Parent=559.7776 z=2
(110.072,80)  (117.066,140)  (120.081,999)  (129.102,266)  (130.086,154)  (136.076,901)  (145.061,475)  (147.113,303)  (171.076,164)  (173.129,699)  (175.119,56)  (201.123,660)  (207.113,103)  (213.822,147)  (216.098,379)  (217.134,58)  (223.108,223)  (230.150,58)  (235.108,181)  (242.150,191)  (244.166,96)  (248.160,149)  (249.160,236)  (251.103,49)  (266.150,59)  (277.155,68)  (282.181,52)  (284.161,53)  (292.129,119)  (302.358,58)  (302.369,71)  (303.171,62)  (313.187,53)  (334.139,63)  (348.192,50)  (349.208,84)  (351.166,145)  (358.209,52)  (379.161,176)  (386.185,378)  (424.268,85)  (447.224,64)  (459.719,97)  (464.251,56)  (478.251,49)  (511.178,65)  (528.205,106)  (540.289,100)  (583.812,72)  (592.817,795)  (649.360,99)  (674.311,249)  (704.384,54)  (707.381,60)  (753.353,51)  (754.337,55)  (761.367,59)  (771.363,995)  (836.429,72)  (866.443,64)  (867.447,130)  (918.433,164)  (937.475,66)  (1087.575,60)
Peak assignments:
mz,ion
147.11,y1
244.17,y2
358.21,y3
674.31,y6
771.36,y7
386.19,y7++
918.43,y8
459.72,y8++
201.12,b2
348.19,b3
129.10,y1-H2O
130.09,y1-NH3
753.35,y7-H2O
754.34,y7-NH3
173.13,a2
528.21,int(PDSNN)
120.08,imm. F
Assignment: SLFPDSNNPK, almost certain, 99%
Mods: none
Bond coverage: 6 of 9
Termini: one end was not made by the enzyme

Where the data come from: Taxon: Legionella pneumophila. Enzyme used for proteolysis: trypsin. Fragmentation was carried out by HCD, with Q Exactive as the instrument.